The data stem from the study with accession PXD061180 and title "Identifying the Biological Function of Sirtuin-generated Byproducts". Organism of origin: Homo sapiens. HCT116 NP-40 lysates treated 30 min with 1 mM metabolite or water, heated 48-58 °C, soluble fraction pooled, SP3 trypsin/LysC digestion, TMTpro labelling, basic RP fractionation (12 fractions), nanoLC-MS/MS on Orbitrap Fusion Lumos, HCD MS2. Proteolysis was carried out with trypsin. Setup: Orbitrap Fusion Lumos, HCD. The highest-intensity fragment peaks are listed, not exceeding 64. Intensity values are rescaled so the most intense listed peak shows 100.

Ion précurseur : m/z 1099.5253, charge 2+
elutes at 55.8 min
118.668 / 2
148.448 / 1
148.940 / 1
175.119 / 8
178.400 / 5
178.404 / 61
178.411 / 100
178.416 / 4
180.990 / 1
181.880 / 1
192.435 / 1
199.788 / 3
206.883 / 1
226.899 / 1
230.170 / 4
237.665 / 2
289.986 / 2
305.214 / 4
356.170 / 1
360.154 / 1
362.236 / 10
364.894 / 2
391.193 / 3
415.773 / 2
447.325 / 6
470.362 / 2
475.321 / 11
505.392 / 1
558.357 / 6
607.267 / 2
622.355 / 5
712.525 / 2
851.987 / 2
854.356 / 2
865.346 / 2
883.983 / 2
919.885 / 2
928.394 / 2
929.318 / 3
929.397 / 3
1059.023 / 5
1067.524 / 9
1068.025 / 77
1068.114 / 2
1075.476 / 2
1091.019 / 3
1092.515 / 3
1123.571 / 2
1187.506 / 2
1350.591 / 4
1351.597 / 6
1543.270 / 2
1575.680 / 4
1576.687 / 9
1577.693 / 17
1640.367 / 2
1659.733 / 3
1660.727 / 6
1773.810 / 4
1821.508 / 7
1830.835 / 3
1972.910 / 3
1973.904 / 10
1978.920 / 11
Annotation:
m/z 175.119: y1 +R
m/z 391.193: y3 +SE
m/z 607.267: y5 +SE
m/z 928.394: y8 +GTY
m/z 1075.476: y9 +F
m/z 1350.591: y11 +FQ
m/z 1576.687: y13 +PE
m/z 362.236: b1 +[+304.2071]-G
m/z 475.321: b2 +L
m/z 622.355: b3 +M[+15.9949]
m/z 1123.571: b7
m/z 854.356: y7-17
m/z 1659.733: y14-64
m/z 558.357: b3-64
m/z 447.325: a2
m/z 1067.524: prec-64(2+)
m/z 1091.019: prec-17(2+)
m/z 305.214: cleaved tag
m/z 1577.693: y13 iso1
m/z 1660.727: y14-64 iso1
ID: [+304.2071]-GLM[+15.9949]PEFQFGTYSESER [90%]
Mods: a TMTpro tag on the N-terminus and oxidation on M3; Chemical formula: C91[13C]7H145N21[15N]2O32S; Intensity explained: 24%; Bonds covered: 9 of 15; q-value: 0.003; From protein: Lipid scramblase CLPTM1L (CLPTM1L, Q96KA5); Precursor neutral mass: 2197.036 Da; Order taken from the database: P4-E5, F6-Q7, G9-Y11, S12-E13, S14-E15